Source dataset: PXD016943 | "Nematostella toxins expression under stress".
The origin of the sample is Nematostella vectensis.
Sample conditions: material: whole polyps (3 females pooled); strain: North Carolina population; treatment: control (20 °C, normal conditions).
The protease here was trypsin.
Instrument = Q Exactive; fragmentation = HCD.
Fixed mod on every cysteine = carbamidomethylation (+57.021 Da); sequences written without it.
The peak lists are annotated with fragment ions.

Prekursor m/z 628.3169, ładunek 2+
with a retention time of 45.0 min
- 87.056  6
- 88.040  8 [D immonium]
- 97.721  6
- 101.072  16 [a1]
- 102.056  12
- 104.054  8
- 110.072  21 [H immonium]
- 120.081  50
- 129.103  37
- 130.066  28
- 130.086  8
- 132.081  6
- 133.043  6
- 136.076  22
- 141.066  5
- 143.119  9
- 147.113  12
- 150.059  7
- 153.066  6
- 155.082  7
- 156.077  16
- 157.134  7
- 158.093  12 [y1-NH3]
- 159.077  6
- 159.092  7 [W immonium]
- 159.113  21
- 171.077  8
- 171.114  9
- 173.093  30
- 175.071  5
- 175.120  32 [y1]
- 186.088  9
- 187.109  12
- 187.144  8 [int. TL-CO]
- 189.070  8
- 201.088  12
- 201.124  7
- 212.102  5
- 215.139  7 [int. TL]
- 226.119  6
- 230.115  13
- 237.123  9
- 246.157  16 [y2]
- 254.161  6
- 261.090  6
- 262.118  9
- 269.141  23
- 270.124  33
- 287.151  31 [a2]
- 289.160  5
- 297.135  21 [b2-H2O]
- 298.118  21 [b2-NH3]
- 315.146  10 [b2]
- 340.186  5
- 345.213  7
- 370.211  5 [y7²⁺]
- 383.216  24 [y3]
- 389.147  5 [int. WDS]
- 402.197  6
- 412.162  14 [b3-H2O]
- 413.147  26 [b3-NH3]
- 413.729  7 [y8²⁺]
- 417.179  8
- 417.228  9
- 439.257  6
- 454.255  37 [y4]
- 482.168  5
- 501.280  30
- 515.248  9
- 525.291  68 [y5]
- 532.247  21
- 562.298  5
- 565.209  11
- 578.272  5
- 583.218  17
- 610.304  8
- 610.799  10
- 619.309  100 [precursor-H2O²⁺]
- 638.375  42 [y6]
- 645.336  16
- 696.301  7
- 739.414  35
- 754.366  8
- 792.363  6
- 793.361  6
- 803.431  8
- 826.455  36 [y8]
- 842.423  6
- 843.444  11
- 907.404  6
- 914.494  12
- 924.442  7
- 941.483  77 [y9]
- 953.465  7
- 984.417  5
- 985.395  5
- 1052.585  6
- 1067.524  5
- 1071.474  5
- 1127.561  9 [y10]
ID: QWDSTLAAHAR (very high)
Mass error: +6.9 ppm
Share of listed intensity explained: 44%
From protein: SCP domain-containing protein (NEMVEDRAFT_v1g120998, A7SJW5)
Location: 22-32
Taxon: Nematostella vectensis
Neutral mass: 1254.619 Da